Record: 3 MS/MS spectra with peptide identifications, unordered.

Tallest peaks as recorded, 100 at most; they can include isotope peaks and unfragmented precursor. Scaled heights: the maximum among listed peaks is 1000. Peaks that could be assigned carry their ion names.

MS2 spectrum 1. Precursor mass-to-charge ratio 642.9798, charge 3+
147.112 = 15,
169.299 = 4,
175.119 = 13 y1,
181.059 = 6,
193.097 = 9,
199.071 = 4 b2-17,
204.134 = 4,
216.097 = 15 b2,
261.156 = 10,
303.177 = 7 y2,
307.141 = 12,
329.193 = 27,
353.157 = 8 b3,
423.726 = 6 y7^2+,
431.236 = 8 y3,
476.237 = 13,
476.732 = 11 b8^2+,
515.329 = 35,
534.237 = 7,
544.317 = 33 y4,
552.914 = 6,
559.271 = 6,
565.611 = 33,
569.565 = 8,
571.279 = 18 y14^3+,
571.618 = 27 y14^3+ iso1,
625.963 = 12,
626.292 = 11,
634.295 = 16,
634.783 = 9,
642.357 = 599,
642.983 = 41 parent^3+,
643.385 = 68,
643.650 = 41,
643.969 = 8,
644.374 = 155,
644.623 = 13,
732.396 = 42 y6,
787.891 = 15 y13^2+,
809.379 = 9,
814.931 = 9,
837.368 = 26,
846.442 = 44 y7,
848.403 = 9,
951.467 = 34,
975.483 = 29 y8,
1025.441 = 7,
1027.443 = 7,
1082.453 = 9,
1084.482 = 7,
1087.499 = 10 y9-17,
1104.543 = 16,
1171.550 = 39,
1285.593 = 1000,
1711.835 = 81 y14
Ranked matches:
1. SQHNEKVEENSTLQQR (prob. 99%)
Elemental formula: C77H127N27O31
Intensity explained: 15%
Cleavages seen: 9 of 15
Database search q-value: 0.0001
Order taken from the database: S1-Q2, N4-E8, S11-T12

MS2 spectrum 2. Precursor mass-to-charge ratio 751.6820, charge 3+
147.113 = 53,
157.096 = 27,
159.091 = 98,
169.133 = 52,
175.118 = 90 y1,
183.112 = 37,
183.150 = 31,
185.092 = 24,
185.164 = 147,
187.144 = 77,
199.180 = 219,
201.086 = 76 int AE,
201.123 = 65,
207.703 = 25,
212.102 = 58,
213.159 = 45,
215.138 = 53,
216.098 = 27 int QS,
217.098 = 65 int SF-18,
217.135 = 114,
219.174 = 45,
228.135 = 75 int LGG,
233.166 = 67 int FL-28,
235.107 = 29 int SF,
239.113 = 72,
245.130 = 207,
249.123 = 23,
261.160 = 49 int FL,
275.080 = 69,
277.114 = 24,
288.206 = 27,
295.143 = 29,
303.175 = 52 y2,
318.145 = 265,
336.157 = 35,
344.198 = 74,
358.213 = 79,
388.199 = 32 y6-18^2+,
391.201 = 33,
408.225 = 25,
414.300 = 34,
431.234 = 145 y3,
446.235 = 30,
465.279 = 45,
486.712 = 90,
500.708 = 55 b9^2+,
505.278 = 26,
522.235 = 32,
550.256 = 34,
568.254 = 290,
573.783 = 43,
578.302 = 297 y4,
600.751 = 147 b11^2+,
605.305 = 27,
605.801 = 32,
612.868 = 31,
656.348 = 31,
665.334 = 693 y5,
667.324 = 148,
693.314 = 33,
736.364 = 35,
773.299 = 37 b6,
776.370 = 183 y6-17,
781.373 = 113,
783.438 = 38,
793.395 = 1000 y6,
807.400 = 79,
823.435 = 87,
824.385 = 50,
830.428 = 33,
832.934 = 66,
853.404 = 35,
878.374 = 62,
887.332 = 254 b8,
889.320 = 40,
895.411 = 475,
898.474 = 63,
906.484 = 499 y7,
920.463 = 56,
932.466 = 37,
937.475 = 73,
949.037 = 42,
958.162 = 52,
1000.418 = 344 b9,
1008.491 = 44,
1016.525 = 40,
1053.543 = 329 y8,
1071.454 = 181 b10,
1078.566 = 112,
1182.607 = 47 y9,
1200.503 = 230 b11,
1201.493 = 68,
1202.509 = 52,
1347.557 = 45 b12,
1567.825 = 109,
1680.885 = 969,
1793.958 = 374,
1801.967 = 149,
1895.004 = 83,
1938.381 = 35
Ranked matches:
1. MAHC(cam)C(cam)LGGLAEFLQSFQQR (prob. 99%)
Elemental formula: C96H149N29O28S3
Intensity explained: 44%
Cleavages seen: 12 of 18
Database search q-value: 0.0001
Order taken from the database: M1-L6

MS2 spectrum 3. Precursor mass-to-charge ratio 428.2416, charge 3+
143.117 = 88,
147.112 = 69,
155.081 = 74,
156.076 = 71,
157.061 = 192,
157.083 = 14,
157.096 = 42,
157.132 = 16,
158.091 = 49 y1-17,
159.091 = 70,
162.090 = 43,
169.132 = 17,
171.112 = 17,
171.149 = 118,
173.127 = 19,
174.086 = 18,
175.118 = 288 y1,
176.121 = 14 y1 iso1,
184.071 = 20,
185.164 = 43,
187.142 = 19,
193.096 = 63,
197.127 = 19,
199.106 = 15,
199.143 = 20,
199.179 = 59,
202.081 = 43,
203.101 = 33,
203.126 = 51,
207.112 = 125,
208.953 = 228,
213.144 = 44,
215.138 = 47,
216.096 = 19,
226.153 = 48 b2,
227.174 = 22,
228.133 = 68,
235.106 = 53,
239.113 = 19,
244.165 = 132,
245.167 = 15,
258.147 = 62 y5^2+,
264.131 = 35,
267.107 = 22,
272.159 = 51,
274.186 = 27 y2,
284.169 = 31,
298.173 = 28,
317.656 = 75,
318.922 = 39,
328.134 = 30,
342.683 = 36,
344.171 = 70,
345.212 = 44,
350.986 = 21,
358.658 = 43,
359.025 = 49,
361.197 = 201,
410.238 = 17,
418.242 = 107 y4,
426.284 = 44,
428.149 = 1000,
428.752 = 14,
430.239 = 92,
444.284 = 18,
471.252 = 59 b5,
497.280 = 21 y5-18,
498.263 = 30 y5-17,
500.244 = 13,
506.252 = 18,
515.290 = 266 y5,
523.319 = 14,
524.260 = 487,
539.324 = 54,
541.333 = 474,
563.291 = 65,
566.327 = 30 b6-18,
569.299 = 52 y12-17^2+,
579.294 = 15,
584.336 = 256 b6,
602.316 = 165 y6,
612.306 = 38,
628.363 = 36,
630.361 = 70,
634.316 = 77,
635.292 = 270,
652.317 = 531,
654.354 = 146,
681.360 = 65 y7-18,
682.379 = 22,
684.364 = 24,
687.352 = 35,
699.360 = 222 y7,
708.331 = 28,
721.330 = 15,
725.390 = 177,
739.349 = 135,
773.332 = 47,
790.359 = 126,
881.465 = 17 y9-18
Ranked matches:
1. KPTGSLPSPSGVR (prob. 99%)
Elemental formula: C55H95N17O18
Intensity explained: 20%
Cleavages seen: 8 of 12
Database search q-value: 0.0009
Order taken from the database: K1-P2, T3-S5, S10-G11

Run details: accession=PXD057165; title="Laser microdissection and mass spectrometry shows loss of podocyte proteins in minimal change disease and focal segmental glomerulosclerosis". Taxon: Homo sapiens. Proteins were subjected to digestion with trypsin. Instrument: Q Exactive.